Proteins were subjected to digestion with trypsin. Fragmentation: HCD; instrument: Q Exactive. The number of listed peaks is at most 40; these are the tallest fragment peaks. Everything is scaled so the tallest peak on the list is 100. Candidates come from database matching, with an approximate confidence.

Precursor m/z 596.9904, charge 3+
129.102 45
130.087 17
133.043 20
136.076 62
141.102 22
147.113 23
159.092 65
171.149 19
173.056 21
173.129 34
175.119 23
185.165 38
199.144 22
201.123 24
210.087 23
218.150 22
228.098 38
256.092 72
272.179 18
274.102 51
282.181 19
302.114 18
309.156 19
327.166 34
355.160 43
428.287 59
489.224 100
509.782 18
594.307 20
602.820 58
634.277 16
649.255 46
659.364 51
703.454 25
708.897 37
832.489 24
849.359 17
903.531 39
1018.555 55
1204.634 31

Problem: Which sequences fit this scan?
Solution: DGTVVLWDAEFKPIAK
Confidence: very strong
Alternative assignments: n/a

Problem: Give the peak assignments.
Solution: 129.102 y1-18, 130.087 y1-17, 147.113 y1, 159.092 W immonium, 171.149 internal VV-28, 173.056 b2, 199.144 internal VV, 201.123 y2-17, 218.150 y2, 256.092 b3-18, 274.102 b3, 282.181 internal PIA, 302.114 internal WD, 355.160 b4-18, 428.287 y4, 509.782 y9^2, 594.307 y10-17^2, 602.820 y10^2, 659.364 y11^2, 703.454 y6, 708.897 y12^2, 832.489 y7, 903.531 y8, 1018.555 y9, 1204.634 y10

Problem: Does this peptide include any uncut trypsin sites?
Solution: No missed sites.

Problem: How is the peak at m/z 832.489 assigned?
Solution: The signal at m/z 832.489 is annotated y7: the last 7 residues (EFKPIAK), charge 1+.

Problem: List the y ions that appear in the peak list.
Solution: y1, y2, y4, y6, y7, y8, y9, y10, y11 and y12.

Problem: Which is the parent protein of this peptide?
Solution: Echinoderm microtubule-associated protein-like 6 (NEMVEDRAFT_v1g83511, A7RIZ6), residues 256 to 271.